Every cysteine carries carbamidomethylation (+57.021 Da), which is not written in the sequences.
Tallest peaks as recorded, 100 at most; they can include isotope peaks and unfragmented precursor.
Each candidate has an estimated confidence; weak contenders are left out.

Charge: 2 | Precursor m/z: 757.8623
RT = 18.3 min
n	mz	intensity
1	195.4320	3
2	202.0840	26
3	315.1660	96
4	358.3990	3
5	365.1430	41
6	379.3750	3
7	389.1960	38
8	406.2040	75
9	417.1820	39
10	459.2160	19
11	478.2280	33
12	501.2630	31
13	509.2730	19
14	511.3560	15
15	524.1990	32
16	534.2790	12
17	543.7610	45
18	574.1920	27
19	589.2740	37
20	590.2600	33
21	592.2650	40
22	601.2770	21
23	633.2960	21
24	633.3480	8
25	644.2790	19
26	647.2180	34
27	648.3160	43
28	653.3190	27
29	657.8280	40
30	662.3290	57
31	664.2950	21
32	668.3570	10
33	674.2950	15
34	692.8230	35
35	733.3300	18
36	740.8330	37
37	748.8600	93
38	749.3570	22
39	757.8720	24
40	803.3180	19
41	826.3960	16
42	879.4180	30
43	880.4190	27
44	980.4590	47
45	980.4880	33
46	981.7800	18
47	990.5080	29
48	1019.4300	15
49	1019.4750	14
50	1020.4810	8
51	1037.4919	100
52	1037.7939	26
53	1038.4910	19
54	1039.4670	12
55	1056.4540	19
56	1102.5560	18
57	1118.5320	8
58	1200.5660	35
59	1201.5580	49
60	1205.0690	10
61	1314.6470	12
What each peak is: 406.2040 y3 +CVK; 879.4180 y8; 980.4590 y9 +T; 1037.4919 y10 +G; 1200.5660 y11 +Y; 202.0840 b2 +SN; 315.1660 b3 +L; 478.2280 b4 +Y; 1019.4750 y10-18; 592.2650 y11-17^2; 648.3160 y12-18^2; 748.8600 p-18^2; 749.3570 p-18^2 iso1; 880.4190 y8 iso1; 1020.4810 y10-18 iso1; 1038.4910 y10 iso1
Interpretation: SNLYGTSDASICVK
Confidence: 90%
Not ruled out: n/a
Mods: only the fixed ones; Elemental formula: C63H103N17O24S; Precursor mass error: +1.2 ppm; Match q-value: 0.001; From protein: DNA-directed RNA polymerase subunit alpha (rpoA, Q3C1M3); Location: 98-111; Neutral mass: 1513.710 Da; Order taken from the database: S1-N2, S7-I11, C12-K14

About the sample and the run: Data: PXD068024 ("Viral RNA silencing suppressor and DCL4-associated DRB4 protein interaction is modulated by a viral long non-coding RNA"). Sample: Nicotiana benthamiana. Experimental condition: material: leaf; treatment: TurboID-EYFP-p14 (bait); extract: streptavidin enrichment of biotinylated proteins; dose: 200 µM biotin; time: 40 h post-infiltration plus 6 h biotin; method: timsTOF Pro 2, DDA. The protease here was trypsin.